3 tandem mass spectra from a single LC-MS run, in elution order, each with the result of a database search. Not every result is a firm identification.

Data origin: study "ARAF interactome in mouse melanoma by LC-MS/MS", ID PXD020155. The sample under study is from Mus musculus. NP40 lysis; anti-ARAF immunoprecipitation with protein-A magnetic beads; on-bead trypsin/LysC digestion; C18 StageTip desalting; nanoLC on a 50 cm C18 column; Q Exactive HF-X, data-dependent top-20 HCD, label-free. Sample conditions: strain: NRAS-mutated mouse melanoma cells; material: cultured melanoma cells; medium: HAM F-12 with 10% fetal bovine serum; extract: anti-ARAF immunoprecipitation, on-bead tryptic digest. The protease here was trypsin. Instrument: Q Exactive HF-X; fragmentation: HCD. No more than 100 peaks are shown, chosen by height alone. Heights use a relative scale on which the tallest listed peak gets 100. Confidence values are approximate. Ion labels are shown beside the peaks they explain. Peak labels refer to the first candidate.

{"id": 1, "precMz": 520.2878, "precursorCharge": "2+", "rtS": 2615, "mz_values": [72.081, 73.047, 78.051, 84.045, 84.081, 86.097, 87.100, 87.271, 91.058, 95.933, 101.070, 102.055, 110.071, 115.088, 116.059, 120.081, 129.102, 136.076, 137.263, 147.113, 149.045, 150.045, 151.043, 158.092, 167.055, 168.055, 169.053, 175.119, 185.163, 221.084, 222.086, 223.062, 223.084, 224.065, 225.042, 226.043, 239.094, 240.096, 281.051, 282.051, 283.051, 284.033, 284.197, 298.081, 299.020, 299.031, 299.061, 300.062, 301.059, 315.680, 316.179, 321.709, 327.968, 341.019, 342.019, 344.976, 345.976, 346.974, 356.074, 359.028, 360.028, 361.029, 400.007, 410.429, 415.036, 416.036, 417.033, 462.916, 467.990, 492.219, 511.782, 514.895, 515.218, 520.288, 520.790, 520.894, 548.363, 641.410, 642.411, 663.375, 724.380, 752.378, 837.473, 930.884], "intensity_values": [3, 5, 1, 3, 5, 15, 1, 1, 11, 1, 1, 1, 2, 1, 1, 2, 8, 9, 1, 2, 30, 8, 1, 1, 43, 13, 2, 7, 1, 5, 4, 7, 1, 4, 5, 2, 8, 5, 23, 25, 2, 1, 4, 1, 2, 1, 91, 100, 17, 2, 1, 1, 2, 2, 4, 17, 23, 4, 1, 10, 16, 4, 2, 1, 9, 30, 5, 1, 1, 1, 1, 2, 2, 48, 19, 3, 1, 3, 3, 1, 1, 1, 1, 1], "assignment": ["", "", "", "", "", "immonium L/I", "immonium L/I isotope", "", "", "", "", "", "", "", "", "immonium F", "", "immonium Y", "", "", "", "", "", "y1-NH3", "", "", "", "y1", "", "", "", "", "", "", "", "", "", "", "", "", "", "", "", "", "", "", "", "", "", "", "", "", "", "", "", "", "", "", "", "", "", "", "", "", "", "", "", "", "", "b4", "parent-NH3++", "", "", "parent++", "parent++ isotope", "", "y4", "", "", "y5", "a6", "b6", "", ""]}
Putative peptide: YGRDFLLR, 0.55

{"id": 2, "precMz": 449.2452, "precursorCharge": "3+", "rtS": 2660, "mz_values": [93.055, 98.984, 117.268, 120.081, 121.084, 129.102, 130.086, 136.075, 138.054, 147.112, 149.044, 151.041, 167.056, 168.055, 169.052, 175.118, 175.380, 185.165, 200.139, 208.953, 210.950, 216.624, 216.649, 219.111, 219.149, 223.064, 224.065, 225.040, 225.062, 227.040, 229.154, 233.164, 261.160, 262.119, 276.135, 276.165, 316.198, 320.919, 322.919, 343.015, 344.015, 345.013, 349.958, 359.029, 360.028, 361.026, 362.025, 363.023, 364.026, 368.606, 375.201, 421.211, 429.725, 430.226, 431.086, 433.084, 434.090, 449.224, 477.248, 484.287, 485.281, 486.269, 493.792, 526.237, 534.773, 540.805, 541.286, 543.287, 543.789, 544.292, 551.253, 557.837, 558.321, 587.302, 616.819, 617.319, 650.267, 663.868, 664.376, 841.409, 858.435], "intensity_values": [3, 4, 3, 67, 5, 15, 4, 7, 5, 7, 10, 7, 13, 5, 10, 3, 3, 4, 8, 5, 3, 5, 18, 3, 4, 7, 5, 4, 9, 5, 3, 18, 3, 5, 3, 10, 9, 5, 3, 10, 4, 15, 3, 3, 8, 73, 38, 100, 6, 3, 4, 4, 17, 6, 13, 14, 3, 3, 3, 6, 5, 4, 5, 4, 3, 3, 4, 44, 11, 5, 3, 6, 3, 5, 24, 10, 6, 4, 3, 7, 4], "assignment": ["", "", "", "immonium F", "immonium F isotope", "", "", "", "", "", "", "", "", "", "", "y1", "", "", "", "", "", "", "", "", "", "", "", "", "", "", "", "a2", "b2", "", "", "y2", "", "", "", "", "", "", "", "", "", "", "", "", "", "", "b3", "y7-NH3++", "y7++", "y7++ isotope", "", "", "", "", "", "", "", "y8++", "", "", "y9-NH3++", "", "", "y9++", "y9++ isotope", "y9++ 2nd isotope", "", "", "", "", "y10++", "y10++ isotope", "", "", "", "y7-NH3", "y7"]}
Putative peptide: LFNIPAERETR, 0.80

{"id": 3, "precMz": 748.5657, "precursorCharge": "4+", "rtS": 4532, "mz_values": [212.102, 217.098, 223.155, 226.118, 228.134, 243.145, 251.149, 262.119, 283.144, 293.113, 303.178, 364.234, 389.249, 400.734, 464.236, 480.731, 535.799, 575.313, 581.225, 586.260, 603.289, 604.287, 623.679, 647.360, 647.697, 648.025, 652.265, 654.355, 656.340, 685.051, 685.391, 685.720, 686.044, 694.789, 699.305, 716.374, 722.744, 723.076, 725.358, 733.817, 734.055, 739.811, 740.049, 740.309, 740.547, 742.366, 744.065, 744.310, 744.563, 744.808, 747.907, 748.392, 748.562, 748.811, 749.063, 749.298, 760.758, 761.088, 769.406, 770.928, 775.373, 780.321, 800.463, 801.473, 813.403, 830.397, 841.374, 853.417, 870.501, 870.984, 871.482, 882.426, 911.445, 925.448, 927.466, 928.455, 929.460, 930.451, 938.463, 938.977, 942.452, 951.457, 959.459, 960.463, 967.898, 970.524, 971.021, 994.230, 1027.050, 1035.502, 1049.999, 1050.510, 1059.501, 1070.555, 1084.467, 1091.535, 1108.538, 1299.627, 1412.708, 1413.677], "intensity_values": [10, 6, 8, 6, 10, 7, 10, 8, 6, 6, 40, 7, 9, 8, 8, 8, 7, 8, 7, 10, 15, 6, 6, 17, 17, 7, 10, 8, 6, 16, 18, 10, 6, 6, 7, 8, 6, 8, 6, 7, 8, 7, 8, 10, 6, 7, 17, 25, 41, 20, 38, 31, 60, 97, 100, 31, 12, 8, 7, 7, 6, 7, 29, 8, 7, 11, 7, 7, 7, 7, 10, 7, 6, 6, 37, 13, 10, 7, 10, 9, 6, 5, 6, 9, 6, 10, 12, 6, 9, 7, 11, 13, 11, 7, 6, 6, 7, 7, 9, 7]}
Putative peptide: unidentified